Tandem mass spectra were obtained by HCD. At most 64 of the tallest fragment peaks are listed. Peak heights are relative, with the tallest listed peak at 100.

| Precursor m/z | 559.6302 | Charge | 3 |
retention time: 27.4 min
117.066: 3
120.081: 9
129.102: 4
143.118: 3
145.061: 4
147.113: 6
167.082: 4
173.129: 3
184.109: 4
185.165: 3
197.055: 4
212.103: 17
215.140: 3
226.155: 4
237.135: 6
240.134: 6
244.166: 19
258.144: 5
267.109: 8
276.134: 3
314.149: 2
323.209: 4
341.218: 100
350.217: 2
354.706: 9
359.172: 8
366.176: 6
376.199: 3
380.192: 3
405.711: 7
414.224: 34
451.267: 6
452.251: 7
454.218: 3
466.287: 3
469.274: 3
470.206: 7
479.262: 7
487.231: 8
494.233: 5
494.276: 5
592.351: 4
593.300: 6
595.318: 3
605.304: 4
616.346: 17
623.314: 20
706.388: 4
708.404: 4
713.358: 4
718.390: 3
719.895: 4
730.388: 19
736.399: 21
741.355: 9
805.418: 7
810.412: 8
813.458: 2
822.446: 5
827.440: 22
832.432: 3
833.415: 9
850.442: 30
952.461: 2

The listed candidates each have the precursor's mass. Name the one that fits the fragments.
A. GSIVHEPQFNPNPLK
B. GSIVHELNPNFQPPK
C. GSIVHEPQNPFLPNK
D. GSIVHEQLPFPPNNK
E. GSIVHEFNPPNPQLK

B
Matched b and y ions per candidate: 6 for A, 14 for B, 6 for C, 5 for D and 5 for E.

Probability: 99%
Peak assignments: 341.218: y3; 414.224: y7++; 850.442: b8; 827.440: y7; 736.399: b7; 623.314: b6; 244.166: y2; 730.388: y6; 212.103: int(NP); 616.346: y5; 120.081: imm(F); 833.415: b8-NH3; 810.412: y7-NH3; 359.172: int(PNF); 267.109: int(HE); 487.231: int(PNFQ); 405.711: y7-NH3++; 452.251: y4-NH3; 479.262: int(IVHE); 240.134: b3-H2O; 451.267: y4-H2O; 237.135: int(VH); 147.113: y1; 366.176: int(VHE); 494.233: int(HELN); 494.276: b5; 258.144: b3; 822.446: a8; 129.102: y1-H2O; 713.358: y6-NH3; 323.209: y3-H2O; 226.155: y2-H2O; 708.404: a7; 605.304: b6-H2O; 184.109: int(NP-CO); 145.061: b2; 595.318: a6; 832.432: b8-H2O; 276.134: int(FQ); 117.066: a2; 380.192: int(HEL); 469.274: y4; 718.390: b7-H2O; 350.217: int(IVH)